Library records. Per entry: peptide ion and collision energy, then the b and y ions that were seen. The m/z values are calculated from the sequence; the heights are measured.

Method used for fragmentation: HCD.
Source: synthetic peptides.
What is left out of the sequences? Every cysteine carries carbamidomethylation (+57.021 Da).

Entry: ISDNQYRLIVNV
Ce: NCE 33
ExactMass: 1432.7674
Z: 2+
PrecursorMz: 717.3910
m_z: [118.09, 201.12, 232.13, 316.15, 331.20, 430.19, 439.21, 495.75, 552.30, 558.25, 713.47, 876.53, 877.42, 990.50, 1004.59, 1103.58, 1118.63, 1202.65, 1233.66, 1316.70, 1320.69]
relInt: [11, 30, 72, 5, 14, 12, 42, 37, 5, 9, 20, 40, 62, 100, 18, 97, 25, 76, 39, 12, 52]
ion: ["y1", "b2", "y2", "b3", "y3", "b4", "b7++", "b8++", "b9++", "b5", "y6", "y7", "b7", "b8", "y8", "b9", "y9", "b10", "y10", "b11", "y11"]

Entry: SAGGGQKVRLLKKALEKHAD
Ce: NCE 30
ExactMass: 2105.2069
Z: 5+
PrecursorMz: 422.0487
m_z: [134.04, 159.08, 205.08, 216.10, 330.14, 342.14, 356.68, 392.20, 399.25, 422.59, 456.25, 470.24, 474.62, 507.65, 520.30, 550.35, 576.84, 593.03, 599.28, 612.04, 631.05, 650.05, 711.43, 712.36, 760.97, 783.40, 825.01, 911.49]
relInt: [52, 68, 59, 3, 3, 78, 19, 22, 6, 20, 27, 32, 13, 26, 19, 30, 16, 15, 46, 65, 56, 100, 9, 33, 5, 34, 9, 12]
ion: ["y1", "b2", "y2", "b3", "b5", "y3", "y6++", "y7++", "b12+++", "y11+++", "y8++", "y4", "y12+++", "y13+++", "y9++", "y14+++", "y10++", "y15+++", "y5", "y16+++", "y17+++", "y18+++", "y12++", "y6", "y13++", "y7", "y14++", "y8"]

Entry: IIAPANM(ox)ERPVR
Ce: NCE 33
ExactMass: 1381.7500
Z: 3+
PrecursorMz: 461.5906
m_z: [175.12, 227.18, 298.21, 371.24, 459.23, 494.75, 527.34, 543.28, 578.80, 635.34]
relInt: [14, 36, 5, 8, 3, 14, 5, 61, 100, 19]
ion: ["y1", "b2", "b3", "y3", "y7++", "y8++", "y4", "y9++", "y10++", "y11++"]

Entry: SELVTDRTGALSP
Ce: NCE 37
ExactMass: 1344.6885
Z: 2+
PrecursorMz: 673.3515
m_z: [116.07, 203.10, 217.08, 330.17, 429.23, 701.39, 801.41, 816.42, 902.46, 917.47, 959.48, 1016.54, 1030.52, 1129.62, 1143.60, 1230.63]
relInt: [100, 59, 82, 37, 4, 10, 4, 7, 3, 37, 4, 22, 28, 10, 16, 15]
ion: ["y1", "y2", "b2", "b3", "b4", "y7", "b7", "y8", "b8", "y9", "b9", "y10", "b10", "y11", "b11", "b12"]

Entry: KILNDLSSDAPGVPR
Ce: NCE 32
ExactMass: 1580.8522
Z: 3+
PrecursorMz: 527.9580
m_z: [175.12, 242.19, 263.16, 272.17, 298.68, 349.22, 355.27, 371.24, 392.73, 428.26, 469.31, 525.31, 584.34, 596.35, 697.42, 711.38, 784.46, 798.41, 871.49, 885.44, 986.52, 1057.55]
relInt: [3, 2, 100, 13, 4, 2, 5, 4, 5, 35, 2, 99, 17, 11, 8, 4, 4, 4, 1, 4, 12, 4]
ion: ["y1", "b2", "y5++", "y2", "y6++", "b6++", "b3", "y3", "b7++", "y4", "b4", "y5", "b5", "y6", "b6", "y7", "b7", "y8", "b8", "y9", "b9", "b10"]

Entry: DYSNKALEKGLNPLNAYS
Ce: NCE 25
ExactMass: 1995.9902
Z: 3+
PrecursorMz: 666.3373
m_z: [106.05, 269.11, 279.10, 340.15, 366.13, 454.19, 608.27, 610.32, 664.33, 667.34, 679.30, 715.87, 772.41, 778.37, 792.39, 829.43, 859.96, 864.95, 921.43, 946.48]
relInt: [16, 27, 5, 1, 1, 1, 2, 3, 4, 51, 4, 4, 22, 1, 6, 41, 1, 100, 7, 10]
ion: ["y1", "y2", "b2", "y3", "b3", "y4", "b5", "b11++", "y6", "b12++", "b6", "b13++", "b14++", "y7", "b7", "b15++", "y16++", "b16++", "b8", "b17++"]

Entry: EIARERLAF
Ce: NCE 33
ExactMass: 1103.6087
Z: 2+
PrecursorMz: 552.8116
m_z: [166.09, 237.12, 243.13, 378.21, 431.75, 434.75, 470.27, 488.29, 506.31, 599.31, 635.35]
relInt: [56, 28, 24, 48, 12, 12, 96, 100, 20, 16, 24]
ion: ["y1", "y2", "b2", "b6++", "y7++", "b7++", "b4", "y8++", "y4", "b5", "y5"]

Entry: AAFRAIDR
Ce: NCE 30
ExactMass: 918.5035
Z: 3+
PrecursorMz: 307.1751
m_z: [143.08, 175.12, 290.15, 315.69, 389.22, 403.23, 424.74, 446.25, 474.27]
relInt: [12, 65, 10, 9, 83, 10, 100, 3, 42]
ion: ["b2", "y1", "y2", "y5++", "y6++", "y3", "y7++", "b4", "y4"]

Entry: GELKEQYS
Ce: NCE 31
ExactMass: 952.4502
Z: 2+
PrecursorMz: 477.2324
m_z: [106.05, 187.07, 269.11, 300.16, 428.25, 557.29, 654.31, 685.35, 767.39]
relInt: [94, 82, 48, 17, 15, 27, 48, 100, 41]
ion: ["y1", "b2", "y2", "b3", "b4", "b5", "y5", "b6", "y6"]

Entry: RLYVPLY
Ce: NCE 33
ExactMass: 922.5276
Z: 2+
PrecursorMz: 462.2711
m_z: [182.08, 270.19, 295.17, 392.22, 433.26, 532.32, 629.38, 742.46]
relInt: [25, 1, 2, 3, 15, 100, 3, 24]
ion: ["y1", "b2", "y2", "y3", "b3", "b4", "b5", "b6"]

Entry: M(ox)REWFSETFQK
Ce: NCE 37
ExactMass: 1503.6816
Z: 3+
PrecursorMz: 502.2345
m_z: [147.11, 262.15, 275.17, 304.14, 310.14, 370.18, 383.67, 422.24, 427.19, 433.19, 523.29, 619.27, 652.33, 739.36, 766.33, 853.37, 886.43, 982.41]
relInt: [27, 2, 37, 10, 12, 5, 3, 39, 1, 62, 60, 100, 24, 77, 20, 4, 5, 2]
ion: ["y1", "y4++", "y2", "b2", "b4++", "y6++", "b5++", "y3", "b6++", "b3", "y4", "b4", "y5", "y6", "b5", "b6", "y7", "b7"]